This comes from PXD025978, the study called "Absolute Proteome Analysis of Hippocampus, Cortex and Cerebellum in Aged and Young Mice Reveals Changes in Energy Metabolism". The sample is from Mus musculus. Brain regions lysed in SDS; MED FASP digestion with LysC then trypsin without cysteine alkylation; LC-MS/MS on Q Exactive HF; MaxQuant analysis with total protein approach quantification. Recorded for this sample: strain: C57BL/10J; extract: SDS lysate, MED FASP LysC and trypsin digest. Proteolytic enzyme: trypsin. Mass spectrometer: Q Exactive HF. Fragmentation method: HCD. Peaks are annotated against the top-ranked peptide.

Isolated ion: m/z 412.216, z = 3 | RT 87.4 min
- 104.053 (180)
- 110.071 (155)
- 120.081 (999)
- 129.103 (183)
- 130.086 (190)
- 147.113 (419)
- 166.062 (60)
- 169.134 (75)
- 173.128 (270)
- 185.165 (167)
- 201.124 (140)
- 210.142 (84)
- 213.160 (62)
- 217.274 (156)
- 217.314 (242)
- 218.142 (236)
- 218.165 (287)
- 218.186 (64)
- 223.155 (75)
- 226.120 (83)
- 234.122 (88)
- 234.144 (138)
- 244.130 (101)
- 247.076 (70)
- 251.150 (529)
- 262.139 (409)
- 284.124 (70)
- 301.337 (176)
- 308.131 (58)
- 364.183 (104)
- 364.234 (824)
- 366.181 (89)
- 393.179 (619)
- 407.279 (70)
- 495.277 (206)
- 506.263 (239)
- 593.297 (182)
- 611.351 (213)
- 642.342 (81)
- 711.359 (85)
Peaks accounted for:
- y1, 147.11
- y2, 262.14
- y3, 393.18
- y4, 506.26
- y5, 593.30
- b2, 251.15
- b3, 364.23
- b4, 495.28
- b5, 642.34
- y1-H2O, 129.10
- y1-NH3, 130.09
- y2-H2O, 244.13
- b6-H2O, 711.36
- a2, 223.16
- int. SL-CO, 173.13
- int. SL, 201.12
- int. MD, 247.08
- Imm-M, 104.05
- Imm-H, 110.07
- Imm-F, 120.08
First choice: LHLMFSLMDK
P(correct): 0.99
PTMs: none
Cleavages seen: 8 of 9
Organism: Mus musculus
Neutral mass: 1233.626 Da